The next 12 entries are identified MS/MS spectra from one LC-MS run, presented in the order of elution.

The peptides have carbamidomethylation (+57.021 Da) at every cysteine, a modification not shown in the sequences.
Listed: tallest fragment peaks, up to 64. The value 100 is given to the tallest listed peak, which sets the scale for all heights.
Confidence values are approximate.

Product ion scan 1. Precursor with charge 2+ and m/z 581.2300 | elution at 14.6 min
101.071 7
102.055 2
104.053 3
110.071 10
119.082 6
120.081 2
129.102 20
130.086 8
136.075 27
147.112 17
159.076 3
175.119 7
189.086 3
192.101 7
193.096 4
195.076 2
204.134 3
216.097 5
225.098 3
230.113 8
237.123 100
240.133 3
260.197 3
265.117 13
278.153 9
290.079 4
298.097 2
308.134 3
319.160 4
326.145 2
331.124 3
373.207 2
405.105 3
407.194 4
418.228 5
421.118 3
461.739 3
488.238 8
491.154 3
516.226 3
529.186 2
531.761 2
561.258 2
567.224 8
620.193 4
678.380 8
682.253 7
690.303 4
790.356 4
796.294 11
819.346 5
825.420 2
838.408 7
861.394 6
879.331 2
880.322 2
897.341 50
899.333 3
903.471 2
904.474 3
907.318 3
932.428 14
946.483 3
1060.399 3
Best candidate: TYTNDCEMK - 99%
Mods: only the fixed ones; Bonds covered: 8 of 8; Protein match: Collagen alpha-6(VI) chain-like (LOC116306990, A0A6P8J0L1); Location: 1745-1753; Precursor neutral mass: 1160.445 Da; Stretches of unproven order: none
Marked peaks:
ion	m/z
y1	147.112
y2	278.153
y3	407.194
y4	567.224
y5	682.253
y6	796.294
y7	897.341
y8	1060.399
b2	265.117
y1-H2O	129.102
y1-NH3	130.086
y7-H2O	879.331
y7-NH3	880.322
a2	237.123
TN internal	216.097
CE internal	290.079
TND internal	331.124
DCE internal	405.105
CEM internal	421.118
TNDC internal	491.154
imm. E	102.055
imm. M	104.053
imm. Y	136.075
Likely also present: TQLEEEEQR, charge 2, m/z 581.27; its peaks: y1 175.119, b2 230.113, y4 561.258, y5 690.303, y6 819.346, y7 932.428

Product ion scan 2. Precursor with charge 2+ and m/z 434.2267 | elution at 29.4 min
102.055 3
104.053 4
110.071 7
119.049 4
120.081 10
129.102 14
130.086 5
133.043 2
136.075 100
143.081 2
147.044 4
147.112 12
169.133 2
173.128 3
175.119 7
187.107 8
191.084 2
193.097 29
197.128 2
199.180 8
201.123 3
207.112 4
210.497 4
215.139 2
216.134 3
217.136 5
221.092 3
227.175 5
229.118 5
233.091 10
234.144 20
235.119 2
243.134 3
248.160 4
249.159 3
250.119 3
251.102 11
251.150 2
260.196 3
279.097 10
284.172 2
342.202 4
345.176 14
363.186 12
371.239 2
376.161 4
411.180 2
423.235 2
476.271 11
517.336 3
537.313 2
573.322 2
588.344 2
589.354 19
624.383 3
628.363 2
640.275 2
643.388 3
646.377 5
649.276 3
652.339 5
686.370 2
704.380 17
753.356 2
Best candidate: YDLIESK - 99%
Mods: none; Bonds covered: 6 of 6; Protein match: Nesprin-1-like (LOC116308019, A0A6P8J3K3); Location: 6781-6787; Precursor neutral mass: 866.439 Da; Stretches of unproven order: none
Marked peaks:
ion	m/z
y1	147.112
y2	234.144
y3	363.186
y4	476.271
y5	589.354
y6	704.380
b2	279.097
y1-H2O	129.102
y1-NH3	130.086
y2-H2O	216.134
y3-H2O	345.176
y6-H2O	686.370
a2	251.102
LI-CO internal	199.180
DL-CO internal	201.123
IE-CO internal	215.139
LI internal	227.175
DL internal	229.118
IE internal	243.134
DLI internal	342.202
imm. E	102.055
imm. Y	136.075

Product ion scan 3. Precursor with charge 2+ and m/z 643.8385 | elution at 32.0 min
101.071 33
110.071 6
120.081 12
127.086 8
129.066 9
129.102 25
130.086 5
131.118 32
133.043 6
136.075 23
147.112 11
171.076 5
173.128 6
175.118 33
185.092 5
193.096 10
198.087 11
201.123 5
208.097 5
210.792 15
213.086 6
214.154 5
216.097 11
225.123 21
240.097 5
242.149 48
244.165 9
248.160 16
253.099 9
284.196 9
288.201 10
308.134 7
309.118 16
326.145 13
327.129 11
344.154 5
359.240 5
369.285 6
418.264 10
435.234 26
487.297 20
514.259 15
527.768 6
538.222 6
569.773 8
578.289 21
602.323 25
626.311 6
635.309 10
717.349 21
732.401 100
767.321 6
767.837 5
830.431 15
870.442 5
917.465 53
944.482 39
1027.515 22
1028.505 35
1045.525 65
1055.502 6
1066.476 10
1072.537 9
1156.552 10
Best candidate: LQQSLDDQALR - 99%
Mods: none; Bonds covered: 9 of 10; Protein match: Transport and Golgi organization protein 1 homolog isoform X1 (LOC116299628, A0A6P8I807); Location: 1886-1896; Precursor neutral mass: 1285.662 Da; Stretches of unproven order: L1-Q2
Marked peaks:
ion	m/z
y1	175.118
y2	288.201
y3	359.240
y4	487.297
y5	602.323
y6	717.349
y7	830.431
y8	917.465
y9	1045.525
b2	242.149
y9-H2O	1027.515
y9-NH3	1028.505
y9-H2O++	514.259
y10-NH3	1156.552
y10-H2O++	578.289
b2-NH3	225.123
a2	214.154
SL-CO internal	173.128
QS-H2O internal	198.087
SL internal	201.123
QS internal	216.097
QQS-H2O internal	326.145
QQS internal	344.154
imm. Q	101.071

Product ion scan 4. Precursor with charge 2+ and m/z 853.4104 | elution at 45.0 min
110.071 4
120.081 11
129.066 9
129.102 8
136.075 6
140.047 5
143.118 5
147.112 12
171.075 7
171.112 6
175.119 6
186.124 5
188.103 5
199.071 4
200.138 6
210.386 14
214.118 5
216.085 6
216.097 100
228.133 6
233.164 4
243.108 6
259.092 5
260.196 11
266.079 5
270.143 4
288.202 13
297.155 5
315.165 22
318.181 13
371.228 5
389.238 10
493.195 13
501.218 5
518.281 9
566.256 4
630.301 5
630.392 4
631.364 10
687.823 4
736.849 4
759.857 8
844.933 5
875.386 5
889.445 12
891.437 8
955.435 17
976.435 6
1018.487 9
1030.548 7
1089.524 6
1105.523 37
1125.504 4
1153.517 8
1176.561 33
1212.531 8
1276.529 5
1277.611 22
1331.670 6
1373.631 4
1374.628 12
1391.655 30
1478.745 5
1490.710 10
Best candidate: TNVNTASEEELEELK - 99%
Mods: none; Bonds covered: 12 of 14; Protein match: Endonuclease/exonuclease/phosphatase family domain-containing protein 1 (LOC116292565, A0A6P8HH86); Location: 152-166; Precursor neutral mass: 1704.806 Da; Stretches of unproven order: T1-N2
Marked peaks:
ion	m/z
y1	147.112
y2	260.196
y3	389.238
y4	518.281
y5	631.364
y7	889.445
y8	1018.487
y9	1105.523
y10	1176.561
y11	1277.611
y12	1391.655
y13	1490.710
b2	216.097
b3	315.165
y1-H2O	129.102
y3-H2O	371.228
y11-H2O++	630.301
y12-H2O	1373.631
y12-NH3	1374.628
b2-NH3	199.071
b3-H2O	297.155
a2	188.103
NV-CO internal	186.124
NV internal	214.118
EE internal	259.092
EEEL internal	501.218

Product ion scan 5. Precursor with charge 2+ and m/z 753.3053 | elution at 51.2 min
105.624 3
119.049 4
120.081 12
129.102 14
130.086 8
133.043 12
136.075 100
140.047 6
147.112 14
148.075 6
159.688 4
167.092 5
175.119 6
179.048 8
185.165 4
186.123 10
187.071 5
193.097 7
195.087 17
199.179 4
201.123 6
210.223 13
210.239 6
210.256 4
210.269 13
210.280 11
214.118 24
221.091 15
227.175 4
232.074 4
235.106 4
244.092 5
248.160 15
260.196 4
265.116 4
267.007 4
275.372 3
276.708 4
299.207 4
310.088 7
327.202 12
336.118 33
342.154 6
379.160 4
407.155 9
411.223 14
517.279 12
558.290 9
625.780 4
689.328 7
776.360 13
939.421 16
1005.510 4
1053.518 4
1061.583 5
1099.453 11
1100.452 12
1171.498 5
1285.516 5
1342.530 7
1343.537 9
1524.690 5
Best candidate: YGDACYSMFYTK - 99%
Mods: only the fixed ones; Bonds covered: 11 of 11; Protein match: Uncharacterized protein LOC116296722 (LOC116296722, A0A6P8HZ03); Location: 1834-1845; Precursor neutral mass: 1504.596 Da; Stretches of unproven order: none
Marked peaks:
ion	m/z
y1	147.112
y2	248.160
y3	411.223
y4	558.290
y5	689.328
y6	776.360
y7	939.421
y8	1099.453
y10	1285.516
y11	1342.530
b2	221.091
b3	336.118
b4	407.155
y1-H2O	129.102
y1-NH3	130.086
a2	193.097
a4	379.160
DA internal	187.071
AC internal	232.074
GDA internal	244.092
YT internal	265.116
imm. F	120.081
imm. C(cam)	133.043
imm. Y	136.075
y8 isotope	1100.452
y11 isotope	1343.537

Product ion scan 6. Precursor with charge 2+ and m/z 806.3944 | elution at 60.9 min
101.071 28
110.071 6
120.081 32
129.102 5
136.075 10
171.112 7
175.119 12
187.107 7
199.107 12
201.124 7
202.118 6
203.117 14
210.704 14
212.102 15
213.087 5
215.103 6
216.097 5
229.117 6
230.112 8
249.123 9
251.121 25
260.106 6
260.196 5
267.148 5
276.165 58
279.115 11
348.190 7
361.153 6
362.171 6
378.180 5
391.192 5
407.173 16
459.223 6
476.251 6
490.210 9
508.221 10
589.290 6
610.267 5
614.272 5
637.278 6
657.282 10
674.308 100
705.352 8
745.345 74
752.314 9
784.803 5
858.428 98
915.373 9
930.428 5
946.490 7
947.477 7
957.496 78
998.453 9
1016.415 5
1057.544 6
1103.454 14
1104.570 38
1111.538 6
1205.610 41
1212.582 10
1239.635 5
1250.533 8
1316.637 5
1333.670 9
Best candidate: FMQTFVLAPGEDTR - 99%
Mods: none; Bonds covered: 10 of 13; Protein match: Ras GTPase-activating protein-binding protein 1-like (LOC116297612, A0A6P8I1S4); Location: 116-129; Precursor neutral mass: 1610.774 Da; Stretches of unproven order: F1-M2, P9-E11
Marked peaks:
ion	m/z
y1	175.119
y2	276.165
y3	391.192
y6	674.308
y7	745.345
y8	858.428
y9	957.496
y10	1104.570
y11	1205.610
y12	1333.670
b2	279.115
b3	407.173
b4	508.221
y6-NH3	657.282
y12-NH3	1316.637
b4-H2O	490.210
b5-H2O	637.278
a2	251.121
QT-CO internal	202.118
QT-H2O internal	212.102
QT internal	230.112
TF internal	249.123
MQ internal	260.106
TFV internal	348.190
MQT internal	361.153
QTFV internal	476.251
imm. Q	101.071
imm. F	120.081

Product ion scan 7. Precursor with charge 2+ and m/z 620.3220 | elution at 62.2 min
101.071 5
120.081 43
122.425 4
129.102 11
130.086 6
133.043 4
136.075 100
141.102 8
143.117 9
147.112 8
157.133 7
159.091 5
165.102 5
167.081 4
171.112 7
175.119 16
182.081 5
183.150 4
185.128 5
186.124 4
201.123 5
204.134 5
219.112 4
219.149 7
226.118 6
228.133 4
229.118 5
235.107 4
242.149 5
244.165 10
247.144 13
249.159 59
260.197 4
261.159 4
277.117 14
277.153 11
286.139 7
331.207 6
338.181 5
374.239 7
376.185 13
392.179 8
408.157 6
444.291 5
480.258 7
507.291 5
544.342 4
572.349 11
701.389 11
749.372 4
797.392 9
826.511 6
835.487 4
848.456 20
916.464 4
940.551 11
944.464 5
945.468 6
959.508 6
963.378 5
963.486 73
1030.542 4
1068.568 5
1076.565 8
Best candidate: YLDFEQLGVR - 99%
Mods: none; Bonds covered: 8 of 9; Protein match: D-arabinitol dehydrogenase 1-like (LOC116298403, A0A6P8I494); Location: 313-322; Precursor neutral mass: 1238.629 Da; Stretches of unproven order: G8-V9
Marked peaks:
ion	m/z
y1	175.119
y3	331.207
y4	444.291
y5	572.349
y6	701.389
y7	848.456
y8	963.486
y9	1076.565
b2	277.153
b3	392.179
y8-H2O	945.468
a2	249.159
LG-CO internal	143.117
LG internal	171.112
LD-CO internal	201.123
LD internal	229.118
QL internal	242.149
FE internal	277.117
LDF internal	376.185
imm. Q	101.071
imm. F	120.081
imm. Y	136.075

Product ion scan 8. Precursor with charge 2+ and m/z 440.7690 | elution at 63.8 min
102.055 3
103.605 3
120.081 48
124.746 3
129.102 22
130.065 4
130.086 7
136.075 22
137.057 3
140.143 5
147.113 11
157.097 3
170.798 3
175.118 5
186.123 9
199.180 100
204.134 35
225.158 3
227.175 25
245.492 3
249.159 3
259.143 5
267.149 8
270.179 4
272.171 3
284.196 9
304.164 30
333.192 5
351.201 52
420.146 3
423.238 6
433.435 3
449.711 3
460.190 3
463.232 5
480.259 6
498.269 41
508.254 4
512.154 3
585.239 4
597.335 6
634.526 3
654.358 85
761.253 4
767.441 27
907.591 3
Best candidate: LLGVFFGK - 99%
Mods: none; Bonds covered: 7 of 7; Protein match: Uncharacterized protein LOC116289639 (LOC116289639, A0A6P8HA47); Location: 4739-4746; Precursor neutral mass: 879.523 Da; Stretches of unproven order: none
Marked peaks:
ion	m/z
y1	147.113
y2	204.134
y3	351.201
y4	498.269
y5	597.335
y6	654.358
y7	767.441
b2	227.175
b3	284.196
y1-H2O	129.102
y1-NH3	130.086
y2-H2O	186.123
y3-H2O	333.192
y4-H2O	480.259
a2	199.180
GV internal	157.097
LGV internal	270.179
GVF internal	304.164
imm. F	120.081

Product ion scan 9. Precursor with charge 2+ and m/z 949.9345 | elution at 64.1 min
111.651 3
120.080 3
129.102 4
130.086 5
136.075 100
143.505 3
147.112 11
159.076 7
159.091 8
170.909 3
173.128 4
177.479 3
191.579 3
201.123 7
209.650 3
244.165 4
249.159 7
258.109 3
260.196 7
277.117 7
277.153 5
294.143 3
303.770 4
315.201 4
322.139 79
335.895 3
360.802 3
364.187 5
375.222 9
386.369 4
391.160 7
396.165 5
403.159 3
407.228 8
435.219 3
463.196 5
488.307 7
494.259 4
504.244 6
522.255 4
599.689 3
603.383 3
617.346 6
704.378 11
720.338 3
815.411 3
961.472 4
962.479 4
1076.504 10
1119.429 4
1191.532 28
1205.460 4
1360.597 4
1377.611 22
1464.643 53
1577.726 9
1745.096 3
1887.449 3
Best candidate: TGYISWDDEQSELDLK - 99%
Mods: none; Bonds covered: 13 of 15; Protein match: Uncharacterized protein LOC116300244 (LOC116300244, A0A6P8IA23); Location: 114-129; Precursor neutral mass: 1897.854 Da; Stretches of unproven order: T1-G2, E9-Q10
Marked peaks:
ion	m/z
y1	147.112
y2	260.196
y3	375.222
y4	488.307
y5	617.346
y6	704.378
y8	961.472
y9	1076.504
y10	1191.532
y11	1377.611
y12	1464.643
y13	1577.726
b2	159.076
b3	322.139
b4	435.219
b5	522.255
y1-H2O	129.102
y1-NH3	130.086
y7-NH3	815.411
y11-NH3	1360.597
b5-H2O	504.244
a3	294.143
a4	407.228
a5	494.259
IS-CO internal	173.128
IS internal	201.123
YI-CO internal	249.159
EQ internal	258.109
YI internal	277.153
YIS internal	364.187
imm. Y	136.075
imm. W	159.091
y8 isotope	962.479

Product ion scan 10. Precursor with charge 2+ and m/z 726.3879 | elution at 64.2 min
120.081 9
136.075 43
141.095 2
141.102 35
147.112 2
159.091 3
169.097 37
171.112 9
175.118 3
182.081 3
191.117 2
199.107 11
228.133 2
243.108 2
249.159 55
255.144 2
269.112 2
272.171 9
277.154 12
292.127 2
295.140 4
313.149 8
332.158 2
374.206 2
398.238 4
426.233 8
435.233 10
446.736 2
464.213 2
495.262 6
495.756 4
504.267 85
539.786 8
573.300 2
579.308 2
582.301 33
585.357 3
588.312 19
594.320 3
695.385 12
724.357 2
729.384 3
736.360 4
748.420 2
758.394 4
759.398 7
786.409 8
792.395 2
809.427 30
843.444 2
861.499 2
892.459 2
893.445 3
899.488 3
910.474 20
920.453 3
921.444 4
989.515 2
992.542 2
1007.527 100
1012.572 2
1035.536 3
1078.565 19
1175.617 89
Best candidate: YIPAPTNIFYPR - 99%
Mods: none; Bonds covered: 10 of 11; Protein match: Polyamine oxidase 1-like (LOC116306661, A0A6P8J550); Location: 164-175; Precursor neutral mass: 1450.761 Da; Stretches of unproven order: Y1-I2
Marked peaks:
ion	m/z
y1	175.118
y2	272.171
y3	435.233
y4	582.301
y5	695.385
y6	809.427
y7	910.474
y8	1007.527
y8++	504.267
y9	1078.565
y9++	539.786
y10	1175.617
y10++	588.312
b2	277.154
b3	374.206
y2-NH3	255.144
y6-NH3	792.395
y7-H2O	892.459
y7-NH3	893.445
y7-H2O++	446.736
y8-H2O	989.515
y8-H2O++	495.262
y8-NH3++	495.756
y10-H2O++	579.308
a2	249.159
PA-CO internal	141.102
PA internal	169.097
PT-CO internal	171.112
PT internal	199.107
NI internal	228.133
PTN-H2O internal	295.140
PTN internal	313.149
PTNI internal	426.233
PTNIF internal	573.300
PAPTNI internal	594.320
PTNIFY internal	736.360
imm. F	120.081
imm. Y	136.075

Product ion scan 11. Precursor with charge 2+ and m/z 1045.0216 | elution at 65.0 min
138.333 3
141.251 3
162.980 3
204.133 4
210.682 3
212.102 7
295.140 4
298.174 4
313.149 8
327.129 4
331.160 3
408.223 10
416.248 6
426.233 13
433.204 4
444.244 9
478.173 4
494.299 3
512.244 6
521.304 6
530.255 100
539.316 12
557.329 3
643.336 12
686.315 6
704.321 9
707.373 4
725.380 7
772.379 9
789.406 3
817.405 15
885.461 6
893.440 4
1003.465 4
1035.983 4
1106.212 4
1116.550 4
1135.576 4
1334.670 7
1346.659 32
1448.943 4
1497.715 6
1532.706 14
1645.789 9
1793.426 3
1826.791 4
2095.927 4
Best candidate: GATTLLGEPNSYIEIPNDGK - 99%
Mods: none; Bonds covered: 11 of 19; Protein match: Uncharacterized protein LOC116289639 (LOC116289639, A0A6P8HA47); Location: 3204-3223; Precursor neutral mass: 2088.029 Da; Stretches of unproven order: G1-T4, G7-E8, P9-N10, S11-Y12, N17-D18, G19-K20
Marked peaks:
ion	m/z
y2	204.133
y4	433.204
y5	530.255
y6	643.336
y7	772.379
y8	885.461
y10	1135.576
y12	1346.659
y14	1532.706
y15	1645.789
b4	331.160
b5	444.244
b6	557.329
y5-H2O	512.244
b3-H2O	212.102
b4-H2O	313.149
b5-H2O	426.233
b6-H2O	539.316
b8-H2O	725.380
a5	416.248
PND internal	327.129
PNSYIE internal	704.321

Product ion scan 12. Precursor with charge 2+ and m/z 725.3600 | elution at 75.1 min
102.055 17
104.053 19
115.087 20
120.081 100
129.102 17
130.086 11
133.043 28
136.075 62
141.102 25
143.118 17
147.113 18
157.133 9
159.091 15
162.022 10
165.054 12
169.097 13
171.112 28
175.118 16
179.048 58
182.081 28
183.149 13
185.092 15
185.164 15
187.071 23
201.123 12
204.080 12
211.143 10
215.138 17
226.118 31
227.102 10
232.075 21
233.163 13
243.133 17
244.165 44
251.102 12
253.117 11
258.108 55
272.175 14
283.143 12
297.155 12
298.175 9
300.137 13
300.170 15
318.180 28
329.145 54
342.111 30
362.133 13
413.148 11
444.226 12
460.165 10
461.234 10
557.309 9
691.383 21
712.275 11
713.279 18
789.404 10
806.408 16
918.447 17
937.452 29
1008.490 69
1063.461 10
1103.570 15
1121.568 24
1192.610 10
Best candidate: DAAAIAMDAINFAR - 99%
Mods: none; Bonds covered: 8 of 13; Protein match: LOW QUALITY PROTEIN: signal recognition particle receptor subunit alpha-like isoform X1 (LOC116295319, A0A6P8HUK7); Location: 502-515; Precursor neutral mass: 1448.705 Da; Stretches of unproven order: D1-A2, A9-A13
Marked peaks:
ion	m/z
y1	175.118
y6	691.383
y7	806.408
y8	937.452
y9	1008.490
y10	1121.568
y11	1192.610
b2	187.071
b3	258.108
b4	329.145
y10-H2O	1103.570
imm. M	104.053
imm. F	120.081

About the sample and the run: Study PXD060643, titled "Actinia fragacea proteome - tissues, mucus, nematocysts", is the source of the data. The biological source of the sample is Actinia fragacea. Conditions of this sample: material: nematocysts; extract: SDT buffer protein extract, trypsin digest. Digestion of the proteins employed trypsin. For these measurements the instrument was Q Exactive HF.